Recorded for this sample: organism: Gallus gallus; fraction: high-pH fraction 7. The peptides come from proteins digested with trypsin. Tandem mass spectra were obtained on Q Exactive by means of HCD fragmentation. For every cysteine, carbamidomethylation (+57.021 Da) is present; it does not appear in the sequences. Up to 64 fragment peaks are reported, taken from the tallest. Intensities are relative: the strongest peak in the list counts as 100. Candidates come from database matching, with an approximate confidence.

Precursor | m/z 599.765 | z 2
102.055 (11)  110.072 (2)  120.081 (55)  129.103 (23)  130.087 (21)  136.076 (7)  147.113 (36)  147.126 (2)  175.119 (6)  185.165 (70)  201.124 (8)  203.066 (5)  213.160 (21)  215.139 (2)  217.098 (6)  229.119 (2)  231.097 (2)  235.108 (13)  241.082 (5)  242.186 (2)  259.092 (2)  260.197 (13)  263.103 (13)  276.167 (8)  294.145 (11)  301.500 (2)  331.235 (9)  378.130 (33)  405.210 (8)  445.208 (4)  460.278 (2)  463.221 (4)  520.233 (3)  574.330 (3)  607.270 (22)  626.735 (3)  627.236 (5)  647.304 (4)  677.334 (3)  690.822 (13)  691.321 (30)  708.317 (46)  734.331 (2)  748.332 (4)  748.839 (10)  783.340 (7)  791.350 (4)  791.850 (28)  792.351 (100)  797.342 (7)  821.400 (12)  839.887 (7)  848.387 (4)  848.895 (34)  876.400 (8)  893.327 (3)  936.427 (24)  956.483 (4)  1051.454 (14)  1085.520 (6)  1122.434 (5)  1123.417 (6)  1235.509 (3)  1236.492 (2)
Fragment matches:
mz,ion
175.119,y1
276.167,y2
405.210,y3
520.233,y4
607.270,y5
708.317,y6
821.400,y7
936.427,y8
1051.454,y9
263.103,b2
378.130,b3
235.108,a2
102.055,imm E
120.081,imm F
What it could be: {"FDDLTSDETR": 0.99}
PTMs: none
Elemental formula: C49H75N13O22
Calculated monoisotopic mass: 1197.5150 Da
Explained intensity: 32%
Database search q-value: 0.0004
Precursor neutral mass: 1197.515 Da